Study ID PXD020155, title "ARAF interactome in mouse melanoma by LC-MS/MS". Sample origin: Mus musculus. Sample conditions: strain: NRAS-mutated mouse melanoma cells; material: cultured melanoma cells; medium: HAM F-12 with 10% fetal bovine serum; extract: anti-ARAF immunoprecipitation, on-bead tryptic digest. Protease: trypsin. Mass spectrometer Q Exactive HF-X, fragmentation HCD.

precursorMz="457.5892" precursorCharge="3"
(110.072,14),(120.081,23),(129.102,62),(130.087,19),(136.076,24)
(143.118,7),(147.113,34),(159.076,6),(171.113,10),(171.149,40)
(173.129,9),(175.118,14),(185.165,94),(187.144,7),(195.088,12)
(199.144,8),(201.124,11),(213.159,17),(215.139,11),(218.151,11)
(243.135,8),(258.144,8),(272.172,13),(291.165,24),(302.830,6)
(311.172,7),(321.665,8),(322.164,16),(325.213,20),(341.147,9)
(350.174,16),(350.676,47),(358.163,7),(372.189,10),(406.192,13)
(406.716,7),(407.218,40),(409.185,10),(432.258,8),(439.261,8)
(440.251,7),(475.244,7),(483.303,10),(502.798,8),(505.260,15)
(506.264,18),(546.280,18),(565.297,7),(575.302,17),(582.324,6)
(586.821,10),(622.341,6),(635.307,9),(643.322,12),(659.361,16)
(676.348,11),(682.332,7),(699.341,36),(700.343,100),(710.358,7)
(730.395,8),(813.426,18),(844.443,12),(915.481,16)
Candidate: KLPENLTLEDAK
Confidence: 0.90
Competing matches: n/a
Elemental formula: C60H103N15O21 | Calculated mass: 1369.7453 Da | Explained intensity: 16% | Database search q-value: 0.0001 | Species: Mus musculus | Neutral mass: 1369.746 Da
Peak labels: y1-H2O 129.10 | y1-NH3 130.09 | y1 147.11 | y2-NH3 201.12 | y2 218.15 | y10 2+ 565.30 | y5 575.30 | b5 582.32 | y6 676.35